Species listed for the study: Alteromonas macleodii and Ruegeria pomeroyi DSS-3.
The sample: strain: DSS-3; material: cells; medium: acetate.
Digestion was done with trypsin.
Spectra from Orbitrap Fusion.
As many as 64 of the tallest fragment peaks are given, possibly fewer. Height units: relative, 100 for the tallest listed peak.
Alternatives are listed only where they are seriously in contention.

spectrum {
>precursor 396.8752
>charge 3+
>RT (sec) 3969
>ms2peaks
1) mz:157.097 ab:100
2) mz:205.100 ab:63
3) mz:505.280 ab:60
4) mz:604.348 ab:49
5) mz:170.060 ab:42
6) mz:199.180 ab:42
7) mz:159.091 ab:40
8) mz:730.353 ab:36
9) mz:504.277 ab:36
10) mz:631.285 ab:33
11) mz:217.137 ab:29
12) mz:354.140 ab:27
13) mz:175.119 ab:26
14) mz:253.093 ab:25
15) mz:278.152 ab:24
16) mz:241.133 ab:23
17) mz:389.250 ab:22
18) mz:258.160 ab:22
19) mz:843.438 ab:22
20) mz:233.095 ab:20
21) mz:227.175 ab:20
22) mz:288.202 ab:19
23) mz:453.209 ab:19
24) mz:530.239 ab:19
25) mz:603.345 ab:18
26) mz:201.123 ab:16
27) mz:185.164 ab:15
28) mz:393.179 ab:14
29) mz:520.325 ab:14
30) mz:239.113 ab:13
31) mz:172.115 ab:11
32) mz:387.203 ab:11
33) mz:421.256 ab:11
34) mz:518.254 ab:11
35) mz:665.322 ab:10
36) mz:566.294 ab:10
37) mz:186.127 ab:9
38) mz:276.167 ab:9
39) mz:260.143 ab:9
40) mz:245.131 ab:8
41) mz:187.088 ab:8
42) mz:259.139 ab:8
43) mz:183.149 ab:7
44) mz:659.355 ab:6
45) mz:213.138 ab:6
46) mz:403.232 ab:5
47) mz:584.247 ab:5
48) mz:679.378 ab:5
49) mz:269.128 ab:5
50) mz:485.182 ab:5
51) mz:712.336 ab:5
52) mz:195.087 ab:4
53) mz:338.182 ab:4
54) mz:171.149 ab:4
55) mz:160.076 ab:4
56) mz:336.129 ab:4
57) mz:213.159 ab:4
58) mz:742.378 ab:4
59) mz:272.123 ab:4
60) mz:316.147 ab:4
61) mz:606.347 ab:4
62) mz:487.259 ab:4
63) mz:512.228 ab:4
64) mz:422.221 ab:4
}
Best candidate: TMILVTHDMK (uncertain); alternatively TMIIVTHDMK (uncertain)
Leucine and isoleucine cannot be told apart here.
Peak annotations under the best match: {"278.152": "y2 +MK", "393.179": "y3 +D", "530.239": "y4 +H", "631.285": "y5 +T", "316.147": "y5²⁺", "730.353": "y6 +V", "843.438": "y7 +L", "422.221": "y7²⁺", "233.095": "b2 +TM", "260.143": "y2-H2O", "512.228": "y4-H2O", "205.100": "a2", "336.129": "internal THD-H2O", "338.182": "internal VTH", "354.140": "internal THD", "453.209": "internal VTHD", "485.182": "internal THDM"}